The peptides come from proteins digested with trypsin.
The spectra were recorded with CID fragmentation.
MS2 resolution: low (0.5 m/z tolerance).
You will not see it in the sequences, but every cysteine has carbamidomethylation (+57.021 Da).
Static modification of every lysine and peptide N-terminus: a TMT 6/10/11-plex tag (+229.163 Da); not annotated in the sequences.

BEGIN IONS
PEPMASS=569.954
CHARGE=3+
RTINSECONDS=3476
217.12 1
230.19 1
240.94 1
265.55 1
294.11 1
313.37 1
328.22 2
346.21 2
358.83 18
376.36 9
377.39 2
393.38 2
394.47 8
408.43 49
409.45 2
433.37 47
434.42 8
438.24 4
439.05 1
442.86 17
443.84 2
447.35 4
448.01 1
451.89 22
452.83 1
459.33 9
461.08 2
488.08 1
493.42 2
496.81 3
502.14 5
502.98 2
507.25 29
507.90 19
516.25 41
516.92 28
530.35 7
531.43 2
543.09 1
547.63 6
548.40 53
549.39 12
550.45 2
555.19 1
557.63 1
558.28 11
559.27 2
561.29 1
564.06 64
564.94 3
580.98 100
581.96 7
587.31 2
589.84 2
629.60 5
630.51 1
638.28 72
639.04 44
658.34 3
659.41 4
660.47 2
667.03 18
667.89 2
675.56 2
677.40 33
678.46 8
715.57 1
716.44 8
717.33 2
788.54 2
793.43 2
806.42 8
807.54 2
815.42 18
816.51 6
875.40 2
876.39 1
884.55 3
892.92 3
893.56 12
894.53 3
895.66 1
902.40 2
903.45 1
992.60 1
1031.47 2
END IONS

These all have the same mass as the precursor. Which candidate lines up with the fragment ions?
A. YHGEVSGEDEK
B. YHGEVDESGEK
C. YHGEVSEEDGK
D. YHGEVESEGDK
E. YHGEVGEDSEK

Which one? C, YHGEVSEEDGK. Matches (b and y ions) = 21 for A, 18 for B, 29 for C, 23 for D and 19 for E.

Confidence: 99%
Ions assigned:
358.83  b4(2+)
376.36  y1
377.39  y1 isotope
408.43  b5(2+)
433.37  y2
434.42  y2 isotope
438.24  y6-18(2+)
442.86  b6-18(2+)
447.35  y6(2+)
451.89  b6(2+)
496.81  y7(2+)
507.25  b7-18(2+)
516.25  b7(2+)
548.40  y3
549.39  y3 isotope
564.06  precursor-18(3+)
580.98  b8(2+)
589.84  y9(2+)
638.28  b9(2+)
659.41  y4-18
660.47  y4-18 isotope
667.03  b10(2+)
677.40  y4
678.46  y4 isotope
716.44  b4
717.33  b4 isotope
788.54  y5-18
806.42  y5
807.54  y5 isotope
815.42  b5
816.51  b5 isotope
884.55  b6-18
893.56  y6
894.53  y6 isotope
902.40  b6
903.45  b6 isotope